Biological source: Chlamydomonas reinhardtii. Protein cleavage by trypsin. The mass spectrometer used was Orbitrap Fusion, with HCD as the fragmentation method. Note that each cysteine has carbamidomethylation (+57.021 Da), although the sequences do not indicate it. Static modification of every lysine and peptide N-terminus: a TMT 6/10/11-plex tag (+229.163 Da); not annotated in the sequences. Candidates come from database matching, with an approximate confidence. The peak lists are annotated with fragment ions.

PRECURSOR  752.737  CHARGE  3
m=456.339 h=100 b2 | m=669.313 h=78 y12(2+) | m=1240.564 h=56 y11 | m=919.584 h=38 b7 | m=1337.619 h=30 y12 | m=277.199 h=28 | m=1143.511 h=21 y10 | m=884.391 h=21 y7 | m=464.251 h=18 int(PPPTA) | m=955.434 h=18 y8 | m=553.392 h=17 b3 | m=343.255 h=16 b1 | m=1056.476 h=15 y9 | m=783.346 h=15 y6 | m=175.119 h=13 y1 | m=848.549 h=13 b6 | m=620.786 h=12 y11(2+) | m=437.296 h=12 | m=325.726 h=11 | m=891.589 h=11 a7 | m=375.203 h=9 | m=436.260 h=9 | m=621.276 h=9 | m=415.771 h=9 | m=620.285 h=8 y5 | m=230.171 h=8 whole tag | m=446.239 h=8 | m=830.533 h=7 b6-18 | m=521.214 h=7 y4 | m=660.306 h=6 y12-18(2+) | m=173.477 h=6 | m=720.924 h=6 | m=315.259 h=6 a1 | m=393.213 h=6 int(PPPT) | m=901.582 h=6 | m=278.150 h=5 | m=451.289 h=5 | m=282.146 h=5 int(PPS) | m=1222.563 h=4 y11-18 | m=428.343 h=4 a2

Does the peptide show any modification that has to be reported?
None to report.

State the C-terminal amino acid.
Arginine (R).

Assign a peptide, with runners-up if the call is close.
LLPPPTAPPSTATYVCADR (near certain, 99%)

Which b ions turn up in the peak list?
b1, b2, b3, b6 and b7.

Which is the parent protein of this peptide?
SRCR domain-containing protein (CHLRE_04g230536v5, A0A2K3DUW9), residues 679 to 697.

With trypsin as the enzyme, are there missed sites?
Count: 0.